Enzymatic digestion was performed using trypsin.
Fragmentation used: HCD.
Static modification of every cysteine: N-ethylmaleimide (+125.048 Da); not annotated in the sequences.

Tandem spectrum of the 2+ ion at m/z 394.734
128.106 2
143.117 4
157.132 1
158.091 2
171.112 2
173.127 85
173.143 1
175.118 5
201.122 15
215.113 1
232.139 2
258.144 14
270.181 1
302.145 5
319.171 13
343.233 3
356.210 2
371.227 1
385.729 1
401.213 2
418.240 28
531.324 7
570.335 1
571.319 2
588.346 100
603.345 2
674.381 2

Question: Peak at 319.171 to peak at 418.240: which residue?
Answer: The difference is 99.069, which corresponds to valine (V), residue mass 99.068.

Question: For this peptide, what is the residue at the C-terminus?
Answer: Arginine, symbol R.

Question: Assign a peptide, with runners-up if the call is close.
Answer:
  SLGLVSGR 0.99

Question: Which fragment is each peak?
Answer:
- y6, 588.35
- a2, 173.13
- y4, 418.24
- b2, 201.12
- b3, 258.14
- y3, 319.17
- y5, 531.32
- y1, 175.12
- y3-NH3, 302.15
- int LG-CO, 143.12
- a4, 343.23
- y1-NH3, 158.09
- y6-NH3, 571.32
- y2, 232.14
- int LG, 171.11
- y4-NH3, 401.21
- int GLV, 270.18
- parent-H2O^2+, 385.73
- y2-NH3, 215.11
- y6-H2O, 570.34
- b4, 371.23

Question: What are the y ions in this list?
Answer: y1, y2, y3, y4, y5 and y6.

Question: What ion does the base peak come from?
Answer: Ion: y6. m/z: 588.346. Corresponds to the last 6 residues (GLVSGR), charge 1+.